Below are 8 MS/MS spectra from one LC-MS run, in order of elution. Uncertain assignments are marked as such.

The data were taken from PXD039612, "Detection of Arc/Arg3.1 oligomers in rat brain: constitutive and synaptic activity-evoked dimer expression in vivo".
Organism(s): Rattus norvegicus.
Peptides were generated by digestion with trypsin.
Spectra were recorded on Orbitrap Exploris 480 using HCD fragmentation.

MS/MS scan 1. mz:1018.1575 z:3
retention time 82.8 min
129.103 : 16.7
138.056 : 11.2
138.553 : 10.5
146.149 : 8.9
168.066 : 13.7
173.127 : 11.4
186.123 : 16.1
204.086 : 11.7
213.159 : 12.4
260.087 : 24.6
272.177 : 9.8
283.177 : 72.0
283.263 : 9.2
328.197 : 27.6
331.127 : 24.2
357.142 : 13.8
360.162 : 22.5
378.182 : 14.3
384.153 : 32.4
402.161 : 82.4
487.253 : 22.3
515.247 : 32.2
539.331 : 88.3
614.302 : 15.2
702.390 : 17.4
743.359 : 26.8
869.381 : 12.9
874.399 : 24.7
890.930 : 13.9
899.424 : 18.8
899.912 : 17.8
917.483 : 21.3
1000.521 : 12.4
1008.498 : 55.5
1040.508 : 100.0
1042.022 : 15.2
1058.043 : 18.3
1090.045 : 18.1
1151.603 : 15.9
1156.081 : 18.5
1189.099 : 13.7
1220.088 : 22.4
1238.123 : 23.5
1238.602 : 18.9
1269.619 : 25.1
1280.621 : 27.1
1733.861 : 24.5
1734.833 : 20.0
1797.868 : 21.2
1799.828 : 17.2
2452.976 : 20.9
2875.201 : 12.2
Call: SGDAAIVEMVPGKPM(+15.99)C(+71.04)VESFSQYPPLGR (confidence 0.70)
Identified fragments:
129.103 : 16.7 (none)
138.056 : 11.2 (none)
138.553 : 10.5 (none)
146.149 : 8.9 (none)
168.066 : 13.7 (none)
173.127 : 11.4 (none)
186.123 : 16.1 (int(GK))
204.086 : 11.7 (none)
213.159 : 12.4 (int(IV))
260.087 : 24.6 (b3)
272.177 : 9.8 (none)
283.177 : 72.0 (int(PGK))
283.263 : 9.2 (none)
328.197 : 27.6 (y3-NH3)
331.127 : 24.2 (b4)
357.142 : 13.8 (none)
360.162 : 22.5 (int(VEM))
378.182 : 14.3 (none)
384.153 : 32.4 (b5-H2O)
402.161 : 82.4 (b5)
487.253 : 22.3 (a6)
515.247 : 32.2 (b6)
539.331 : 88.3 (y5)
614.302 : 15.2 (b7)
702.390 : 17.4 (y6)
743.359 : 26.8 (b8)
869.381 : 12.9 (none)
874.399 : 24.7 (b9)
890.930 : 13.9 (none)
899.424 : 18.8 (y15 2+)
899.912 : 17.8 (none)
917.483 : 21.3 (y8)
1000.521 : 12.4 (none)
1008.498 : 55.5 (none)
1040.508 : 100.0 (y18 2+)
1042.022 : 15.2 (none)
1058.043 : 18.3 (y19-CH4SO 2+)
1090.045 : 18.1 (y19 2+)
1151.603 : 15.9 (y10)
1156.081 : 18.5 (none)
1189.099 : 13.7 (none)
1220.088 : 22.4 (y21 2+)
1238.123 : 23.5 (none)
1238.602 : 18.9 (b13-NH3)
1269.619 : 25.1 (y22 2+)
1280.621 : 27.1 (y11)
1733.861 : 24.5 (none)
1734.833 : 20.0 (none)
1797.868 : 21.2 (none)
1799.828 : 17.2 (none)
2452.976 : 20.9 (none)
2875.201 : 12.2 (none)

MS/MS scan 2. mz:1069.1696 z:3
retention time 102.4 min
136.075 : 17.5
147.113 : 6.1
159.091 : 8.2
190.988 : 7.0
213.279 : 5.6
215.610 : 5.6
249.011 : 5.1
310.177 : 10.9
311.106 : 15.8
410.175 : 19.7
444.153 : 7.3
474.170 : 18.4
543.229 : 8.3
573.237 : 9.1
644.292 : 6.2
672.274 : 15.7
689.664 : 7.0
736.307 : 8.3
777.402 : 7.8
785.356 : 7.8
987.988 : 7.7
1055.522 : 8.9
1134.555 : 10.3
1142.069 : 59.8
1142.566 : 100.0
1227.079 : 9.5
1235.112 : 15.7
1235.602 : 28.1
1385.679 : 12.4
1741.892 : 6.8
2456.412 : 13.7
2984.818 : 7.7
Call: VYM(+15.99)YYWPGC(+57.02)EVEILGVRPTYC(+57.02)LEYK picked at isotope +1 (confidence 0.90)
Cleavages seen: 7 of 24
Identified fragments:
136.075 : 17.5 (imm(Y))
147.113 : 6.1 (y1)
159.091 : 8.2 (imm(W))
190.988 : 7.0 (none)
213.279 : 5.6 (none)
215.610 : 5.6 (none)
249.011 : 5.1 (none)
310.177 : 10.9 (y2)
311.106 : 15.8 (none)
410.175 : 19.7 (b3)
444.153 : 7.3 (int(PGC(+57.02)E))
474.170 : 18.4 (int(YM(+15.99)Y))
543.229 : 8.3 (none)
573.237 : 9.1 (b4)
644.292 : 6.2 (none)
672.274 : 15.7 (none)
689.664 : 7.0 (none)
736.307 : 8.3 (b5)
777.402 : 7.8 (none)
785.356 : 7.8 (none)
987.988 : 7.7 (none)
1055.522 : 8.9 (none)
1134.555 : 10.3 (none)
1142.069 : 59.8 (y19 2+)
1142.566 : 100.0 (y19 2+ M+1)
1227.079 : 9.5 (none)
1235.112 : 15.7 (y20 2+)
1235.602 : 28.1 (none)
1385.679 : 12.4 (y11)
1741.892 : 6.8 (none)
2456.412 : 13.7 (none)
2984.818 : 7.7 (none)

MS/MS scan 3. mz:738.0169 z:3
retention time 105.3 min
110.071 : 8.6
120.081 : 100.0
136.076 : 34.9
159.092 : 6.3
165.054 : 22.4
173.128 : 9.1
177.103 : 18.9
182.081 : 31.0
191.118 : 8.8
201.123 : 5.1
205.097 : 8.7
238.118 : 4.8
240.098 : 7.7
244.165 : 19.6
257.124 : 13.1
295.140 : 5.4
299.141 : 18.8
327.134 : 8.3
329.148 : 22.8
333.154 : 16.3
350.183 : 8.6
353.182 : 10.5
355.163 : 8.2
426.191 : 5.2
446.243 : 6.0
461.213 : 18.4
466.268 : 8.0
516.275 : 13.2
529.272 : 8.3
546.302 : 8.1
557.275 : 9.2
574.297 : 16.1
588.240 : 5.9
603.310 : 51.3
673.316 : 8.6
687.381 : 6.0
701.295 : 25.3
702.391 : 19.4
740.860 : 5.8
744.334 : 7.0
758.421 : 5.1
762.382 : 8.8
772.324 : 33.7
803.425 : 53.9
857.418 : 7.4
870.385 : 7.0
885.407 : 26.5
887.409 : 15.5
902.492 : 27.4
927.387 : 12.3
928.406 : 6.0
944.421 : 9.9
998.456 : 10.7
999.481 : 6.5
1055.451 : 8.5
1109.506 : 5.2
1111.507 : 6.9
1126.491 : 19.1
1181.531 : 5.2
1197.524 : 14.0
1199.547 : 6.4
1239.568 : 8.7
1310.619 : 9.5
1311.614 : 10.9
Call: GFQQILAGDYDHLPEQAFY (confidence 0.99)
Cleavages seen: 9 of 18
Identified fragments:
110.071 : 8.6 (imm(H))
120.081 : 100.0 (imm(F))
136.076 : 34.9 (imm(Y))
159.092 : 6.3 (none)
165.054 : 22.4 (none)
173.128 : 9.1 (none)
177.103 : 18.9 (a2)
182.081 : 31.0 (y1)
191.118 : 8.8 (none)
201.123 : 5.1 (none)
205.097 : 8.7 (b2)
238.118 : 4.8 (none)
240.098 : 7.7 (none)
244.165 : 19.6 (none)
257.124 : 13.1 (none)
295.140 : 5.4 (none)
299.141 : 18.8 (none)
327.134 : 8.3 (none)
329.148 : 22.8 (y2)
333.154 : 16.3 (b3)
350.183 : 8.6 (none)
353.182 : 10.5 (none)
355.163 : 8.2 (int(PEQ))
426.191 : 5.2 (none)
446.243 : 6.0 (none)
461.213 : 18.4 (b4)
466.268 : 8.0 (none)
516.275 : 13.2 (none)
529.272 : 8.3 (none)
546.302 : 8.1 (a5)
557.275 : 9.2 (b5-NH3)
574.297 : 16.1 (b5)
588.240 : 5.9 (none)
603.310 : 51.3 (none)
673.316 : 8.6 (b12 2+)
687.381 : 6.0 (b6)
701.295 : 25.3 (none)
702.391 : 19.4 (none)
740.860 : 5.8 (none)
744.334 : 7.0 (none)
758.421 : 5.1 (b7)
762.382 : 8.8 (none)
772.324 : 33.7 (none)
803.425 : 53.9 (none)
857.418 : 7.4 (none)
870.385 : 7.0 (none)
885.407 : 26.5 (none)
887.409 : 15.5 (none)
902.492 : 27.4 (none)
927.387 : 12.3 (none)
928.406 : 6.0 (none)
944.421 : 9.9 (none)
998.456 : 10.7 (none)
999.481 : 6.5 (none)
1055.451 : 8.5 (none)
1109.506 : 5.2 (none)
1111.507 : 6.9 (none)
1126.491 : 19.1 (none)
1181.531 : 5.2 (none)
1197.524 : 14.0 (none)
1199.547 : 6.4 (none)
1239.568 : 8.7 (none)
1310.619 : 9.5 (none)
1311.614 : 10.9 (none)

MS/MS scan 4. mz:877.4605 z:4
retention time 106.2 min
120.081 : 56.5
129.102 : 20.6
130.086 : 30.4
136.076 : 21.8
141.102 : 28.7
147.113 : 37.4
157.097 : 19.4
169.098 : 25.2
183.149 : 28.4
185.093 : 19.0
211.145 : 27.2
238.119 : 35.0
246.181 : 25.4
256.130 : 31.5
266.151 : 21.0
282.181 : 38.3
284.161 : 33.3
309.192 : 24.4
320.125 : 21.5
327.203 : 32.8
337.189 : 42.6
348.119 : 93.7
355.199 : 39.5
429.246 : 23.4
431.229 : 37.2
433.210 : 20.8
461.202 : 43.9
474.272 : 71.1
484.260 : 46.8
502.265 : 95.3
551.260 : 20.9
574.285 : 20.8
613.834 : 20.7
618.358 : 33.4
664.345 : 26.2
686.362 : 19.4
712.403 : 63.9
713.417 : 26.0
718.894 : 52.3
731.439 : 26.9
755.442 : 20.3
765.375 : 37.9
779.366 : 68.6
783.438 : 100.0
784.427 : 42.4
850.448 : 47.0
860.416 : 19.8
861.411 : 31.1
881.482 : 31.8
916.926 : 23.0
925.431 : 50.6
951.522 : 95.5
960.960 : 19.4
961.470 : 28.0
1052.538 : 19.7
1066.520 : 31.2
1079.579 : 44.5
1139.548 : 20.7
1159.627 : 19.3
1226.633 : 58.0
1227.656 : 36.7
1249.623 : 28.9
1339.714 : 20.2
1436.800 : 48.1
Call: W(+31.99)ELLQQM(+15.99)NVGTRPINLEPIFQGYIDSLKR (confidence 0.40)
Identified fragments:
120.081 : 56.5 (imm(F))
129.102 : 20.6 (none)
130.086 : 30.4 (none)
136.076 : 21.8 (imm(Y))
141.102 : 28.7 (none)
147.113 : 37.4 (none)
157.097 : 19.4 (none)
169.098 : 25.2 (none)
183.149 : 28.4 (none)
185.093 : 19.0 (none)
211.145 : 27.2 (none)
238.119 : 35.0 (none)
246.181 : 25.4 (none)
256.130 : 31.5 (none)
266.151 : 21.0 (none)
282.181 : 38.3 (none)
284.161 : 33.3 (none)
309.192 : 24.4 (none)
320.125 : 21.5 (a2)
327.203 : 32.8 (none)
337.189 : 42.6 (none)
348.119 : 93.7 (b2)
355.199 : 39.5 (none)
429.246 : 23.4 (none)
431.229 : 37.2 (none)
433.210 : 20.8 (a3)
461.202 : 43.9 (b3)
474.272 : 71.1 (none)
484.260 : 46.8 (none)
502.265 : 95.3 (none)
551.260 : 20.9 (none)
574.285 : 20.8 (b4)
613.834 : 20.7 (y10 2+)
618.358 : 33.4 (y5)
664.345 : 26.2 (none)
686.362 : 19.4 (none)
712.403 : 63.9 (none)
713.417 : 26.0 (y6-H2O)
718.894 : 52.3 (y12 2+)
731.439 : 26.9 (y6)
755.442 : 20.3 (none)
765.375 : 37.9 (none)
779.366 : 68.6 (none)
783.438 : 100.0 (none)
784.427 : 42.4 (none)
850.448 : 47.0 (none)
860.416 : 19.8 (none)
861.411 : 31.1 (none)
881.482 : 31.8 (none)
916.926 : 23.0 (none)
925.431 : 50.6 (none)
951.522 : 95.5 (y8)
960.960 : 19.4 (none)
961.470 : 28.0 (none)
1052.538 : 19.7 (none)
1066.520 : 31.2 (none)
1079.579 : 44.5 (y9)
1139.548 : 20.7 (none)
1159.627 : 19.3 (none)
1226.633 : 58.0 (y10)
1227.656 : 36.7 (none)
1249.623 : 28.9 (none)
1339.714 : 20.2 (y11)
1436.800 : 48.1 (y12)

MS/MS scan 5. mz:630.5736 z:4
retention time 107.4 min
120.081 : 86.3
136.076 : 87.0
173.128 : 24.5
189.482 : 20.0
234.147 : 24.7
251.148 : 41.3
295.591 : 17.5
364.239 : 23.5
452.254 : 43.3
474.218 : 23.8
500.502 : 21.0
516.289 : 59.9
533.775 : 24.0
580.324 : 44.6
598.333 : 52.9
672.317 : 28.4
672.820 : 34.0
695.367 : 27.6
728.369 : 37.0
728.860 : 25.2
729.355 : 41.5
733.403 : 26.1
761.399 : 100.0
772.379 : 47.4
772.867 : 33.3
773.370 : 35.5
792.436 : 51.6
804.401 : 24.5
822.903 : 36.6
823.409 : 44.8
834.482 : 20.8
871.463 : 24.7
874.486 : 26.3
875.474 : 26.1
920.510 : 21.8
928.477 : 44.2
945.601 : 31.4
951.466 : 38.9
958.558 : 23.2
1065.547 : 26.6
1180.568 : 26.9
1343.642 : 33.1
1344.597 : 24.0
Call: LHLSFYLTSIYDHSIFEAFSK picked at isotope +1 (confidence 0.95)
Cleavages seen: 14 of 20
Identified fragments:
120.081 : 86.3 (imm(F))
136.076 : 87.0 (imm(Y))
173.128 : 24.5 (none)
189.482 : 20.0 (none)
234.147 : 24.7 (y2)
251.148 : 41.3 (b2)
295.591 : 17.5 (none)
364.239 : 23.5 (b3)
452.254 : 43.3 (y4)
474.218 : 23.8 (none)
500.502 : 21.0 (none)
516.289 : 59.9 (none)
533.775 : 24.0 (none)
580.324 : 44.6 (b5-H2O)
598.333 : 52.9 (b5)
672.317 : 28.4 (y11 2+)
672.820 : 34.0 (y11 2+ M+1)
695.367 : 27.6 (none)
728.369 : 37.0 (y6)
728.860 : 25.2 (y12 2+)
729.355 : 41.5 (none)
733.403 : 26.1 (a6)
761.399 : 100.0 (b6)
772.379 : 47.4 (y13 2+)
772.867 : 33.3 (none)
773.370 : 35.5 (none)
792.436 : 51.6 (none)
804.401 : 24.5 (none)
822.903 : 36.6 (y14 2+)
823.409 : 44.8 (y14 2+ M+1)
834.482 : 20.8 (none)
871.463 : 24.7 (none)
874.486 : 26.3 (b7)
875.474 : 26.1 (none)
920.510 : 21.8 (none)
928.477 : 44.2 (y8)
945.601 : 31.4 (none)
951.466 : 38.9 (none)
958.558 : 23.2 (none)
1065.547 : 26.6 (y9)
1180.568 : 26.9 (y10)
1343.642 : 33.1 (y11)
1344.597 : 24.0 (none)

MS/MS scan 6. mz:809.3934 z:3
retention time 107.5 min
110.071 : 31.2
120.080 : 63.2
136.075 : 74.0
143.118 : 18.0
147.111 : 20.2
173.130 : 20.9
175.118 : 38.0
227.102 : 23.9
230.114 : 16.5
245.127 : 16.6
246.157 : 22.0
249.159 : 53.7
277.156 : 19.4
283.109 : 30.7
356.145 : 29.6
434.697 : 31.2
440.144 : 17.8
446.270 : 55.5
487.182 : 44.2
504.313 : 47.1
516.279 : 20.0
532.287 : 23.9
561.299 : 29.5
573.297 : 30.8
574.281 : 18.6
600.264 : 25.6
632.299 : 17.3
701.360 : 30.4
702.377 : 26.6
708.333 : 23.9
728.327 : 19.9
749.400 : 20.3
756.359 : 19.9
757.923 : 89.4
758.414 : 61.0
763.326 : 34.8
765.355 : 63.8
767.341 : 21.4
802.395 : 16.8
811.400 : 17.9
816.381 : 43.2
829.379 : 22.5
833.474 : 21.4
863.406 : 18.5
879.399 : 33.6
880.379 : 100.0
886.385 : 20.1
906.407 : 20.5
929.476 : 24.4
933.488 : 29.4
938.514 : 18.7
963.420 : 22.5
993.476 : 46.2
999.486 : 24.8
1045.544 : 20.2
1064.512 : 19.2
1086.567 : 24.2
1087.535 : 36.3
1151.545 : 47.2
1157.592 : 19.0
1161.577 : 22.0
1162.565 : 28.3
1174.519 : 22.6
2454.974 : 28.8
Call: IYPEEMIQTGISAIDGM(+15.99)N(+0.98)SIAR (confidence 0.99)
Cleavages seen: 14 of 21
Identified fragments:
110.071 : 31.2 (none)
120.080 : 63.2 (none)
136.075 : 74.0 (imm(Y))
143.118 : 18.0 (none)
147.111 : 20.2 (none)
173.130 : 20.9 (none)
175.118 : 38.0 (y1)
227.102 : 23.9 (none)
230.114 : 16.5 (none)
245.127 : 16.6 (none)
246.157 : 22.0 (y2)
249.159 : 53.7 (a2)
277.156 : 19.4 (b2)
283.109 : 30.7 (none)
356.145 : 29.6 (int(PEE))
434.697 : 31.2 (none)
440.144 : 17.8 (none)
446.270 : 55.5 (y4)
487.182 : 44.2 (none)
504.313 : 47.1 (none)
516.279 : 20.0 (none)
532.287 : 23.9 (none)
561.299 : 29.5 (y5)
573.297 : 30.8 (none)
574.281 : 18.6 (none)
600.264 : 25.6 (none)
632.299 : 17.3 (b5)
701.360 : 30.4 (y7-CH4SO)
702.377 : 26.6 (none)
708.333 : 23.9 (y6)
728.327 : 19.9 (int(PEEMIQ))
749.400 : 20.3 (none)
756.359 : 19.9 (none)
757.923 : 89.4 (none)
758.414 : 61.0 (none)
763.326 : 34.8 (b6)
765.355 : 63.8 (y7)
767.341 : 21.4 (none)
802.395 : 16.8 (none)
811.400 : 17.9 (none)
816.381 : 43.2 (y8-CH4SO)
829.379 : 22.5 (none)
833.474 : 21.4 (none)
863.406 : 18.5 (none)
879.399 : 33.6 (none)
880.379 : 100.0 (y8)
886.385 : 20.1 (none)
906.407 : 20.5 (none)
929.476 : 24.4 (y9-CH4SO)
933.488 : 29.4 (none)
938.514 : 18.7 (none)
963.420 : 22.5 (none)
993.476 : 46.2 (y9)
999.486 : 24.8 (none)
1045.544 : 20.2 (none)
1064.512 : 19.2 (y10)
1086.567 : 24.2 (none)
1087.535 : 36.3 (y11-CH4SO)
1151.545 : 47.2 (y11)
1157.592 : 19.0 (none)
1161.577 : 22.0 (none)
1162.565 : 28.3 (b10)
1174.519 : 22.6 (none)
2454.974 : 28.8 (none)

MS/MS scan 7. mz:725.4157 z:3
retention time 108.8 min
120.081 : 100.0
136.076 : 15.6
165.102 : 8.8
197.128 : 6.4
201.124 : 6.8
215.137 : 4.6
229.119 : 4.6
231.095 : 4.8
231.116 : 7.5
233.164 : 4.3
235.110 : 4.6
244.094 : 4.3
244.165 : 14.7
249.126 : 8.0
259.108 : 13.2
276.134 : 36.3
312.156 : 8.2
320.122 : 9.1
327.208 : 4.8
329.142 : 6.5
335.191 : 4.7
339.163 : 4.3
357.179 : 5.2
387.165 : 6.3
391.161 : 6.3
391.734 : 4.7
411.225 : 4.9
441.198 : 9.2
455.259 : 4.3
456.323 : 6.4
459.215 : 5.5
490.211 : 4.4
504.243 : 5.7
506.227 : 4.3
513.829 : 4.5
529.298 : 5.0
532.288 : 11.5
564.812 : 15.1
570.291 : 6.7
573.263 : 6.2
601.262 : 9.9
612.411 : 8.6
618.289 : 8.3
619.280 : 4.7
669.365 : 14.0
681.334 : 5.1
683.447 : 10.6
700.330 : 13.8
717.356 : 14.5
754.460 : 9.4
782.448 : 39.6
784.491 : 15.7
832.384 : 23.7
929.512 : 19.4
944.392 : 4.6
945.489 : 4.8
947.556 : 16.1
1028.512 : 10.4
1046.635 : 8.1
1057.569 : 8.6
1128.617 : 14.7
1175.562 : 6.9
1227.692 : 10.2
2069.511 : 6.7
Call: RVNLEGIFQAVYTAGVVLPK (confidence 0.99)
Cleavages seen: 11 of 19
Identified fragments:
120.081 : 100.0 (b2-NH3 2+)
136.076 : 15.6 (imm(Y))
165.102 : 8.8 (none)
197.128 : 6.4 (none)
201.124 : 6.8 (none)
215.137 : 4.6 (none)
229.119 : 4.6 (none)
231.095 : 4.8 (none)
231.116 : 7.5 (none)
233.164 : 4.3 (none)
235.110 : 4.6 (none)
244.094 : 4.3 (none)
244.165 : 14.7 (y2)
249.126 : 8.0 (none)
259.108 : 13.2 (none)
276.134 : 36.3 (int(FQ))
312.156 : 8.2 (none)
320.122 : 9.1 (none)
327.208 : 4.8 (none)
329.142 : 6.5 (none)
335.191 : 4.7 (b6 2+)
339.163 : 4.3 (none)
357.179 : 5.2 (int(NLE))
387.165 : 6.3 (none)
391.161 : 6.3 (none)
391.734 : 4.7 (b7 2+)
411.225 : 4.9 (none)
441.198 : 9.2 (none)
455.259 : 4.3 (none)
456.323 : 6.4 (y4)
459.215 : 5.5 (none)
490.211 : 4.4 (none)
504.243 : 5.7 (none)
506.227 : 4.3 (none)
513.829 : 4.5 (none)
529.298 : 5.0 (b9 2+)
532.288 : 11.5 (none)
564.812 : 15.1 (b10 2+)
570.291 : 6.7 (none)
573.263 : 6.2 (none)
601.262 : 9.9 (none)
612.411 : 8.6 (y6)
618.289 : 8.3 (none)
619.280 : 4.7 (none)
669.365 : 14.0 (b6)
681.334 : 5.1 (none)
683.447 : 10.6 (y7)
700.330 : 13.8 (none)
717.356 : 14.5 (none)
754.460 : 9.4 (a7)
782.448 : 39.6 (b7)
784.491 : 15.7 (y8)
832.384 : 23.7 (none)
929.512 : 19.4 (b8)
944.392 : 4.6 (none)
945.489 : 4.8 (none)
947.556 : 16.1 (y9)
1028.512 : 10.4 (none)
1046.635 : 8.1 (y10)
1057.569 : 8.6 (b9)
1128.617 : 14.7 (b10)
1175.562 : 6.9 (none)
1227.692 : 10.2 (b11)
2069.511 : 6.7 (none)

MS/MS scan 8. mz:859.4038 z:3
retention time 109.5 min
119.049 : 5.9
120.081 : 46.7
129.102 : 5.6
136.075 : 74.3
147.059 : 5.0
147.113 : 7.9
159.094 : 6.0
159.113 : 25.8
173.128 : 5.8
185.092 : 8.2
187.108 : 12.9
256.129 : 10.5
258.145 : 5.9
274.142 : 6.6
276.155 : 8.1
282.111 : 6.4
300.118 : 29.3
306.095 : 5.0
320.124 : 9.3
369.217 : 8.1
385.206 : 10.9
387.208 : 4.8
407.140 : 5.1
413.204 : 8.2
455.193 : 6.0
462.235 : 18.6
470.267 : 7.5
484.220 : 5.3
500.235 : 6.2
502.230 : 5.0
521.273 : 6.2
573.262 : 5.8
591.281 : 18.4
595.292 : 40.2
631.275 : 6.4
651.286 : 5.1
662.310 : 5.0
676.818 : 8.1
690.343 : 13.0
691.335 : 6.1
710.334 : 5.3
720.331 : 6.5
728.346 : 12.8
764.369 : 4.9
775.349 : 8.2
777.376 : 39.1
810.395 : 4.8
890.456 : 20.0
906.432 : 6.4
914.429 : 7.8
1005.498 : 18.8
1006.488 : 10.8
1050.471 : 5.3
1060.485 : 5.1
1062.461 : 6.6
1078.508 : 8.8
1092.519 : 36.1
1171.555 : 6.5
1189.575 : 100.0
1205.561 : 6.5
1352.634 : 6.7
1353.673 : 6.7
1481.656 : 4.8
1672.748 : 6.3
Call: SVSLTC(+71.04)MINGFYPSDISVEWEK (confidence 0.75)
Identified fragments:
119.049 : 5.9 (none)
120.081 : 46.7 (imm(F))
129.102 : 5.6 (y1-H2O)
136.075 : 74.3 (imm(Y))
147.059 : 5.0 (none)
147.113 : 7.9 (y1)
159.094 : 6.0 (imm(W))
159.113 : 25.8 (a2)
173.128 : 5.8 (none)
185.092 : 8.2 (int(PS))
187.108 : 12.9 (b2)
256.129 : 10.5 (b3-H2O)
258.145 : 5.9 (y2-H2O)
274.142 : 6.6 (b3)
276.155 : 8.1 (y2)
282.111 : 6.4 (none)
300.118 : 29.3 (int(PSD))
306.095 : 5.0 (int(C(+71.04)M))
320.124 : 9.3 (none)
369.217 : 8.1 (b4-H2O)
385.206 : 10.9 (none)
387.208 : 4.8 (none)
407.140 : 5.1 (int(TC(+71.04)M))
413.204 : 8.2 (int(PSDI))
455.193 : 6.0 (none)
462.235 : 18.6 (y3)
470.267 : 7.5 (b5-H2O)
484.220 : 5.3 (none)
500.235 : 6.2 (int(PSDIS))
502.230 : 5.0 (int(SVEW))
521.273 : 6.2 (none)
573.262 : 5.8 (y4-H2O)
591.281 : 18.4 (y4)
595.292 : 40.2 (y10 2+)
631.275 : 6.4 (none)
651.286 : 5.1 (none)
662.310 : 5.0 (b6)
676.818 : 8.1 (y11 2+)
690.343 : 13.0 (y5)
691.335 : 6.1 (none)
710.334 : 5.3 (none)
720.331 : 6.5 (none)
728.346 : 12.8 (none)
764.369 : 4.9 (none)
775.349 : 8.2 (b7-H2O)
777.376 : 39.1 (y6)
810.395 : 4.8 (none)
890.456 : 20.0 (y7)
906.432 : 6.4 (b8)
914.429 : 7.8 (none)
1005.498 : 18.8 (y8)
1006.488 : 10.8 (none)
1050.471 : 5.3 (none)
1060.485 : 5.1 (b10-NH3)
1062.461 : 6.6 (none)
1078.508 : 8.8 (none)
1092.519 : 36.1 (y9)
1171.555 : 6.5 (y10-H2O)
1189.575 : 100.0 (y10)
1205.561 : 6.5 (none)
1352.634 : 6.7 (y11)
1353.673 : 6.7 (none)
1481.656 : 4.8 (none)
1672.748 : 6.3 (none)